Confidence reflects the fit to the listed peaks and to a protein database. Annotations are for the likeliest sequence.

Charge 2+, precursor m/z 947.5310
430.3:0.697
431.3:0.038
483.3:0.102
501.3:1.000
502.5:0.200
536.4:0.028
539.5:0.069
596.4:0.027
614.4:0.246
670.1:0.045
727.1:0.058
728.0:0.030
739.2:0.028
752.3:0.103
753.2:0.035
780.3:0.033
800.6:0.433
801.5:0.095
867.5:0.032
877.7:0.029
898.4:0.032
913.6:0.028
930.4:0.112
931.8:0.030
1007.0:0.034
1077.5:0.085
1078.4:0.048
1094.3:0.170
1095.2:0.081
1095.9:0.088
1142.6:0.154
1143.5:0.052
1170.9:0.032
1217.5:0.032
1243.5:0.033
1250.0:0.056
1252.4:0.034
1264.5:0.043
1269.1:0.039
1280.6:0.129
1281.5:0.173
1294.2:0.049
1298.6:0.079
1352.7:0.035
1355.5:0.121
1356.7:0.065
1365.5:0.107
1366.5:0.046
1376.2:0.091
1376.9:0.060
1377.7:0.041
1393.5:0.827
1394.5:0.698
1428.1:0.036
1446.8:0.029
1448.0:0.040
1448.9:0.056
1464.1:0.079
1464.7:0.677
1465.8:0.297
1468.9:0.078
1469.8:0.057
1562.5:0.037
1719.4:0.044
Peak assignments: 430.3 = y4; 501.3 = y5; 614.4 = y6; 800.6 = y7; 913.6 = y8; 1142.6 = y10; 1298.6 = y12; 1355.5 = y13; 1468.9 = y14; 752.3 = b9; 867.5 = b10; 1094.3 = b12; 1280.6 = b13; 1393.5 = b14; 1464.7 = b15; 483.3 = y5-H2O; 1281.5 = y12-NH3; 1077.5 = b12-NH3; 1446.8 = b15-H2O; 431.3 = y4 isotope; 502.5 = y5 isotope; 753.2 = b9 isotope; 801.5 = y7 isotope; 1078.4 = b12-NH3 isotope; 1095.2 = b12 isotope; 1143.5 = y10 isotope; 1356.7 = y13 isotope; 1394.5 = b14 isotope; 1465.8 = b15 isotope; 1469.8 = y14 isotope
Possible sequences:
1. LAAAVLGGVDNIWIAPGTR: 99%
Mods: none; Precursor mass error: +0.1 ppm; Explained intensity: 81%; Cleavages seen: 10 of 18; Measured neutral mass: 1893.047 Da; Stretches of unproven order: L1-V5, G8-V9, P16-R19

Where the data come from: Derived from Oryza sativa. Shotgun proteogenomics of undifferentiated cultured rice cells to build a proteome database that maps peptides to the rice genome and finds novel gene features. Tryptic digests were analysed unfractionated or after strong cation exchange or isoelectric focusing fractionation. The sample: material: undifferentiated cultured cells; extract: tryptic digest. The digest was prepared with trypsin. The instrument in this experiment was LTQ Orbitrap. The fragment scans are low resolution (about ±0.5 m/z).